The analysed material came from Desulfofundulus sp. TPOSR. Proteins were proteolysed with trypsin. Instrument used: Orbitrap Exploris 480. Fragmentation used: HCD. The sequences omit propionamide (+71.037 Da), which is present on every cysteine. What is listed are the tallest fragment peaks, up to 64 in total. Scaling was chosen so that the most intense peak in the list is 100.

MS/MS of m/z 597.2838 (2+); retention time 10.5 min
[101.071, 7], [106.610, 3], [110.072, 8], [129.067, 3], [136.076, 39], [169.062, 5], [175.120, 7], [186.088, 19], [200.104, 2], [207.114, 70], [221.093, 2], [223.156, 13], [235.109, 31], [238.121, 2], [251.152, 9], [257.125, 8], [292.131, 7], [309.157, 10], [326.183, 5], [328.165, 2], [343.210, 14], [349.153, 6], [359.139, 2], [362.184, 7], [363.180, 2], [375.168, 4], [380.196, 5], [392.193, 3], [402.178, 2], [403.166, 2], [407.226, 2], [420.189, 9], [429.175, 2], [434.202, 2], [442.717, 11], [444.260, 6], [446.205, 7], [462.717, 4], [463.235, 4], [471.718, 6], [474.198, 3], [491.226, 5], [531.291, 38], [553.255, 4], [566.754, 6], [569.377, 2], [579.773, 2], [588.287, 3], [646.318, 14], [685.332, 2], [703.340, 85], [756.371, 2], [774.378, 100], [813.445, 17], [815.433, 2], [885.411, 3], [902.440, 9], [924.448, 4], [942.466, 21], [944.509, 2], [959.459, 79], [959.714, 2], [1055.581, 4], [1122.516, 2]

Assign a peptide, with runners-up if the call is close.
#1 AYGQAGDSTPAR	near certain

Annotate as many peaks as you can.
* 101.071 = Imm-Q
* 129.067 = AG internal
* 136.076 = Imm-Y
* 175.120 = y_1
* 186.088 = GQ internal
* 200.104 = QA internal
* 207.114 = a_2
* 221.093 = YG internal
* 235.109 = b_2
* 257.125 = GQA internal
* 292.131 = b_3
* 326.183 = y_3-NH3
* 343.210 = y_3
* 349.153 = YGQ internal
* 392.193 = a_4
* 402.178 = b_4-H2O
* 403.166 = b_4-NH3
* 420.189 = b_4
* 442.717 = y_9-H2O^2+
* 444.260 = y_4
* 463.235 = a_5
* 471.718 = y_10-NH3^2+
* 474.198 = b_5-NH3
* 491.226 = b_5
* 531.291 = y_5
* 553.255 = y_11-NH3^2+
* 646.318 = y_6
* 685.332 = y_7-H2O
* 703.340 = y_7
* 756.371 = y_8-H2O
* 774.378 = y_8
* 885.411 = y_9-NH3
* 902.440 = y_9
* 959.459 = y_10
* 1122.516 = y_11